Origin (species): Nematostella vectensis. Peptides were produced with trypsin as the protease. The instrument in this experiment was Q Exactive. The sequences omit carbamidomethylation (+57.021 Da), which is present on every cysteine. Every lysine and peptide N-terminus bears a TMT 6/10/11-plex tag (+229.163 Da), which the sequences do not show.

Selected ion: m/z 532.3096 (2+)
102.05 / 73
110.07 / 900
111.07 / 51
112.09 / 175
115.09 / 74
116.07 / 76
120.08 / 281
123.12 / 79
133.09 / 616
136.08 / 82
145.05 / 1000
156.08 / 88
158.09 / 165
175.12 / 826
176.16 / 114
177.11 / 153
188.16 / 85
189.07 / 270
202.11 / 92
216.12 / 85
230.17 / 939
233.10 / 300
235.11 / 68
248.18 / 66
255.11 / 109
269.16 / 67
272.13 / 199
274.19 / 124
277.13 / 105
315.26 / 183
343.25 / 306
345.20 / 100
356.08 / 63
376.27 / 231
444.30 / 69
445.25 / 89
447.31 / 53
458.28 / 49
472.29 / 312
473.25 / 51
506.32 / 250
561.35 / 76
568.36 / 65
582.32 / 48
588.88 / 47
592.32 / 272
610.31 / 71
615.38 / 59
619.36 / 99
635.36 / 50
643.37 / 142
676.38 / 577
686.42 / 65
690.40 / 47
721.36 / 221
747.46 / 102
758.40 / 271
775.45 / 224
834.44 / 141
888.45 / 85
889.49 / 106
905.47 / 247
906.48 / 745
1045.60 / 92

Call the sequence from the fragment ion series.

For precursor m/z 532.3096 and charge 2+: neutral mass 1062.605 Da.

y series (read from the C-terminus; start 19.018, water plus a proton):
y1 175.12: +156.10 = R
y ion 445.25: +270.13 = possibly N + R
y ion 592.32: +147.07 = F
y ion 721.36: +129.04 = E
Whole peptide (MH+) minus the last y ion: 342.25 = L/I with the terminal +229.16

b series, reading in from the N-terminus, initial value a proton (1.007):
b1 343.25: +342.24 = L/I with the terminal +229.16
b2 472.29: +129.04 = E
b3 619.36: +147.07 = F
b4 676.38: +57.02 = G
b5 775.45: +99.07 = V
b6 889.49: +114.04 = N
Subtract the last b ion from the whole peptide (MH+, less water): 156.11 = R

The matching sequence is IEFGVNR, which has a calculated mass of 1062.602 Da. Telling L from I takes more than these masses.

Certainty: 99%
Fragment assignments:
  102.05 Imm-E
  112.09 Imm-R-17
  120.08 Imm-F
  158.09 y(1)-17
  175.12 y(1)
  230.17 intact tag
  272.13 y(2)-17
  315.26 a(1)
  343.25 b(1)
  444.30 a(2)
  445.25 y(4)
  472.29 b(2)
  592.32 y(5)
  619.36 b(3)
  676.38 b(4)
  721.36 y(6)
  747.46 a(5)
  775.45 b(5)
  889.49 b(6)